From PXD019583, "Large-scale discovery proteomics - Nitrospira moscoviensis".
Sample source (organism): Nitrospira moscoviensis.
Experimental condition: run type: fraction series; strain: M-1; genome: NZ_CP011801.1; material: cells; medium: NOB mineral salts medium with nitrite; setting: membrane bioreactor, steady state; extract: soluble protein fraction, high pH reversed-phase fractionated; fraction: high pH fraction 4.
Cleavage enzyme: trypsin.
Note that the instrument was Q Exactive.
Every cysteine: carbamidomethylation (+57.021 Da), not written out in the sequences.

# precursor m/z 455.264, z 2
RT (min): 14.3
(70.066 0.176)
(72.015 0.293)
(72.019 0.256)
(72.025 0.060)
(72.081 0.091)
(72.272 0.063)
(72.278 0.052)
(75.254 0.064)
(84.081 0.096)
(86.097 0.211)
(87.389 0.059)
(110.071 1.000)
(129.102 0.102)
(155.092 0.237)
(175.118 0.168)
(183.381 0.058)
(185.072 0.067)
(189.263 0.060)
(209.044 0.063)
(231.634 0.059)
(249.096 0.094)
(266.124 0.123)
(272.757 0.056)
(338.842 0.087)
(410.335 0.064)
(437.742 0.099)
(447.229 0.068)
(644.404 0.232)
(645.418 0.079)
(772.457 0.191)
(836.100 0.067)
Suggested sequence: HQAALTLR
Conf.: very likely
PTMs: none; Molecular formula: C39H68N14O11; Monoisotopic mass: 908.5192 Da
Matched peaks:
(70.066 0.176) (?)
(72.015 0.293) (?)
(72.019 0.256) (?)
(72.025 0.060) (?)
(72.081 0.091) (?)
(72.272 0.063) (?)
(72.278 0.052) (?)
(75.254 0.064) (?)
(84.081 0.096) (?)
(86.097 0.211) (Imm-L/I)
(87.389 0.059) (?)
(110.071 1.000) (Imm-H)
(129.102 0.102) (?)
(155.092 0.237) (?)
(175.118 0.168) (y1)
(183.381 0.058) (?)
(185.072 0.067) (?)
(189.263 0.060) (?)
(209.044 0.063) (?)
(231.634 0.059) (?)
(249.096 0.094) (b2-NH3)
(266.124 0.123) (b2)
(272.757 0.056) (?)
(338.842 0.087) (?)
(410.335 0.064) (?)
(437.742 0.099) (?)
(447.229 0.068) (?)
(644.404 0.232) (y6)
(645.418 0.079) (?)
(772.457 0.191) (y7)
(836.100 0.067) (?)